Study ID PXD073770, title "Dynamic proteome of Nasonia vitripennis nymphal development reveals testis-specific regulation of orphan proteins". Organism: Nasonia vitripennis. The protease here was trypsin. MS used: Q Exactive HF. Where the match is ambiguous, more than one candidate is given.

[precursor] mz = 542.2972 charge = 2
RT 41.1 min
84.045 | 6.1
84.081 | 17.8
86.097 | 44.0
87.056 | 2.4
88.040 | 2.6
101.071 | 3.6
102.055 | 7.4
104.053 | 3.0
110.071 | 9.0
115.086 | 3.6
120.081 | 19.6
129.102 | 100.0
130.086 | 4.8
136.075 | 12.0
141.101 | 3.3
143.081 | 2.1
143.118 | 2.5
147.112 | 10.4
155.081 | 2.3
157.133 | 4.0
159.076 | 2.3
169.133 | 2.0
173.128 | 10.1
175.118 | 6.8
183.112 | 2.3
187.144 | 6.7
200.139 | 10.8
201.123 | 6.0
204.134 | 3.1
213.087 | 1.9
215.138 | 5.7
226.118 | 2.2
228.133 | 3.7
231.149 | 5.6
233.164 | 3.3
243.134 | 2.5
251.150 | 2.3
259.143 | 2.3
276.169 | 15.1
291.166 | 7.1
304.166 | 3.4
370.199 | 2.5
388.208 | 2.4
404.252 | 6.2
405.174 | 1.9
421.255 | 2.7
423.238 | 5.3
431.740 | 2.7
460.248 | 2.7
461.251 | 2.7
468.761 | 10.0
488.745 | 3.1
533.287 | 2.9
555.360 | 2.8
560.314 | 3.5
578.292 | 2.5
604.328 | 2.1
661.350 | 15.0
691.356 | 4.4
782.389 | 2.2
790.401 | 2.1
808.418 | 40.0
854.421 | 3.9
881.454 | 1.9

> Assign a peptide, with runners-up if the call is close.
  FKFGAELSGK (99%)

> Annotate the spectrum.
84.045 = immonium E-H2O, 84.081 = immonium K-NH3, 86.097 = immonium L/I, 102.055 = immonium E, 120.081 = immonium F, 129.102 = y1-H2O, 130.086 = y1-NH3, 147.112 = y1, 204.134 = y2, 259.143 = b2-NH3, 276.169 = b2, 291.166 = y3, 388.208 = b7-H2O++, 404.252 = y4, 405.174 = internal FGAE, 423.238 = b3, 460.248 = y9-NH3++, 468.761 = y9++, 533.287 = y5, 604.328 = y6, 661.350 = y7, 790.401 = y8-H2O, 808.418 = y8

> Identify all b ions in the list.
b2 and b3.

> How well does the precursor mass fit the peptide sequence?
Using the theoretical m/z of 542.2953, one obtains an error of +3.5 ppm.

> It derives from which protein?
Apolipophorins (100120378, A0A7M7G5E8), residues 1296 to 1305.